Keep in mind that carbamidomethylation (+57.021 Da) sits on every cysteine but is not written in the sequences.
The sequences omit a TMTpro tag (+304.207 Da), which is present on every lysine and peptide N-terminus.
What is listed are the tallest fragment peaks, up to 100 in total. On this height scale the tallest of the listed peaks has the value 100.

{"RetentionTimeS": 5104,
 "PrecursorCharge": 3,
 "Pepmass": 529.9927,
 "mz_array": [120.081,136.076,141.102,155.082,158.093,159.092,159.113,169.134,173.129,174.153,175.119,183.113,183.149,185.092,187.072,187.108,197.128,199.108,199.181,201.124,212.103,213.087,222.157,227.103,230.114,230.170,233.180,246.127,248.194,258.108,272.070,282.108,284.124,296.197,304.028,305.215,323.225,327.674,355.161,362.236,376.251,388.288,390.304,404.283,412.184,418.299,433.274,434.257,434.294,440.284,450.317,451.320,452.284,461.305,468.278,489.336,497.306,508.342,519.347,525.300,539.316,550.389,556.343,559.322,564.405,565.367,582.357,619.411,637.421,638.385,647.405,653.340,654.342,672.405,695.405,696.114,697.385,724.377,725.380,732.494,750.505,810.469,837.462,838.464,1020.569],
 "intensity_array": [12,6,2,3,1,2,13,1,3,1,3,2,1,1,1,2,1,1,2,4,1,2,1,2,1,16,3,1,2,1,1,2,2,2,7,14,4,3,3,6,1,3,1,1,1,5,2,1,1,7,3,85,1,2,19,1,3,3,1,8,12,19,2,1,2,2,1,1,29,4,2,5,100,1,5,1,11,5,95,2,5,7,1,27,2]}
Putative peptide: YADALLSVK - 99%
PTMs: only the fixed ones
Elemental formula: C61[13C]14H124N12[15N]4O20
Precursor mass error: +2.1 ppm
Explained intensity: 74%
Bond coverage: 8 of 8
Measured neutral mass: 1586.956 Da
Residues the ladder does not order: none
Assignments: {"imm Y": 136.076, "SV-CO internal": 159.113, "LS-CO internal": 173.129, "LS-H2O internal": 183.113, "AD internal": 187.072, "SV internal": 187.108, "LS internal": 201.124, "ADA internal": 258.108, "cleaved tag": 305.215, "y1-NH3": 434.294, "a1": 440.284, "y1": 451.320, "b1": 468.278, "b2": 539.316, "y2": 550.389, "y3-H2O": 619.411, "y3": 637.421, "b3": 654.342, "a4": 697.385, "b4": 725.380, "y4-H2O": 732.494, "y4": 750.505, "a5": 810.469, "b5": 838.464, "b7-H2O": 1020.569}

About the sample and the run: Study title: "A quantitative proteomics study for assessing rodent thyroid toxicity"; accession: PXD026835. Organism of origin: Rattus norvegicus. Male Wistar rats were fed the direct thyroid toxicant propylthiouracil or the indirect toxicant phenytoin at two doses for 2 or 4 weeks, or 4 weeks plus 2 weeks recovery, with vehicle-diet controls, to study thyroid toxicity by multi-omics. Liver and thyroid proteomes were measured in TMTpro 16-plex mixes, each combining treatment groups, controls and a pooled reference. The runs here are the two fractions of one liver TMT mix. Sample details: strain: Wistar (RjHan:WI), male; material: liver; fraction: 1. Digestion was done with trypsin. Spectra from Q Exactive HF, fragmentation method HCD.